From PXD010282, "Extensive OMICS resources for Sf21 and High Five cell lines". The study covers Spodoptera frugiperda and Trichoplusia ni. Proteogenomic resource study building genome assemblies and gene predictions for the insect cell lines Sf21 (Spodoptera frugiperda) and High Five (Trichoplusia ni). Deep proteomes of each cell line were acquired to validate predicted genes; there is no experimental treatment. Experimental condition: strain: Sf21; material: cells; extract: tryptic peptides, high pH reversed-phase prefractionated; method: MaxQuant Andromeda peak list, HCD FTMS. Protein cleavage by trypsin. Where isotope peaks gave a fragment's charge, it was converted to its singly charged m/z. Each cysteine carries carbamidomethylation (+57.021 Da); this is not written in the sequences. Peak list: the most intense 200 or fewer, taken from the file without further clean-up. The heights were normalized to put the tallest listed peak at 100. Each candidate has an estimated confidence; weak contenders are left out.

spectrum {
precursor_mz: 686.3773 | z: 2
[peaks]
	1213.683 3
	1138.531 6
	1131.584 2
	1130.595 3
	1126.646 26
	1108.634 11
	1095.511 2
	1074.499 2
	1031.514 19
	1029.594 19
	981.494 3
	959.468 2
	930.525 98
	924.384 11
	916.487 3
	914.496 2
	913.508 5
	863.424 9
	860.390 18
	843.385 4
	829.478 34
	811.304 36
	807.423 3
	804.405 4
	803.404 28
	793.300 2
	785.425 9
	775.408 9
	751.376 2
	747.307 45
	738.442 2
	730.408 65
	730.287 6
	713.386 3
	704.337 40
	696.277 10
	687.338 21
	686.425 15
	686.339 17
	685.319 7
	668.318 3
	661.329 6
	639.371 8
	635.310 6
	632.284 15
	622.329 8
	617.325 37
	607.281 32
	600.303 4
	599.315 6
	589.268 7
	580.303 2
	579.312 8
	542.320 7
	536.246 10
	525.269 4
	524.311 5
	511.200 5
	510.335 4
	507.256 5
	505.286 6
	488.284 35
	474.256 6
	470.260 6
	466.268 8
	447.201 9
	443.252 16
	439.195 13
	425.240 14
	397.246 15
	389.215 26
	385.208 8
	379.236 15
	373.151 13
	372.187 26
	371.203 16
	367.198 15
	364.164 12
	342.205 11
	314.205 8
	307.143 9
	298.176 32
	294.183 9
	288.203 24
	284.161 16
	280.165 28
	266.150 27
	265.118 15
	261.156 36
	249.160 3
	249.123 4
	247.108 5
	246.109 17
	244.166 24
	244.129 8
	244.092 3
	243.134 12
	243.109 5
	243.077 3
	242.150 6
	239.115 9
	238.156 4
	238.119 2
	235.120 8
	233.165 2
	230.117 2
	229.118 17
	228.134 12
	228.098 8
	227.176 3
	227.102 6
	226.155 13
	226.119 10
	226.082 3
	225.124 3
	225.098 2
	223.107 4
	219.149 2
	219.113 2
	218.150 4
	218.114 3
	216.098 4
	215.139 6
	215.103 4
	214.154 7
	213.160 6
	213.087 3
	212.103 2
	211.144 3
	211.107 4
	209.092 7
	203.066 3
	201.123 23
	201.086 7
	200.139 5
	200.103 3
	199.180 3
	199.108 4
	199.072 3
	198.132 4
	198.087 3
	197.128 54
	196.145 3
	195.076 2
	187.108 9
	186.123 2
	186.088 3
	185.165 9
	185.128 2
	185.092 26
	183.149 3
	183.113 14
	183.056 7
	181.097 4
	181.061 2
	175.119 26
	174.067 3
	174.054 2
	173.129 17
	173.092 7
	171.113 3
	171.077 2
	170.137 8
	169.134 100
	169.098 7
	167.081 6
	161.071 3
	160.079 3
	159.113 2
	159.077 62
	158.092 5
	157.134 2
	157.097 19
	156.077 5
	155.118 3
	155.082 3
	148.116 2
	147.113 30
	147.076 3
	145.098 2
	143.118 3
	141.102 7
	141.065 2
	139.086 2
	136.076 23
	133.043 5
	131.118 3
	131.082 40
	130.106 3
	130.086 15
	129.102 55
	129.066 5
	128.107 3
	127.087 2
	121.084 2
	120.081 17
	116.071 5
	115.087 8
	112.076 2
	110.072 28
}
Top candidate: SASPVTVIEVQNK (almost certain, 99%)
Mods: none; Formula: C59H102N16O21; Theoretical neutral mass: 1370.7405 Da; Mass error: -0.4 ppm; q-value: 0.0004; Observed mass: 1370.740 Da; Stretches of unproven order: S1-A2
Peak assignments:
- y1-H2O, 129.102
- y1-NH3, 130.086
- y1-H2O iso1, 130.106
- a2, 131.082
- b2-H2O, 141.065
- y1, 147.113
- y1 iso1, 148.116
- b2, 159.077
- b2 iso1, 160.079
- a3, 218.114
- b3-H2O, 228.098
- y2-NH3, 244.129
- b3, 246.109
- y2, 261.156
- internal-SPV-H2O, 266.150
- internal-PVT-H2O, 280.165
- internal-SPV, 284.161
- internal-PVT, 298.176
- internal-TVI, 314.205
- internal-VIE, 342.205
- y3-H2O, 371.203
- y3-NH3, 372.187
- internal-SPVT, 385.208
- y3, 389.215
- internal-PVTV, 397.246
- internal-TVIE, 443.252
- internal-IEVQ, 470.260
- y4, 488.284
- b6-H2O, 525.269
- y5-H2O, 599.315
- y5-NH3, 600.303
- y5, 617.325
- internal-PVTVIE, 639.371
- y6-NH3, 713.386
- y6, 730.408
- y7, 829.478
- y8-NH3, 913.508
- y8, 930.525
- y9, 1029.594
- y10-H2O, 1108.634
- y10, 1126.646
- y11, 1213.683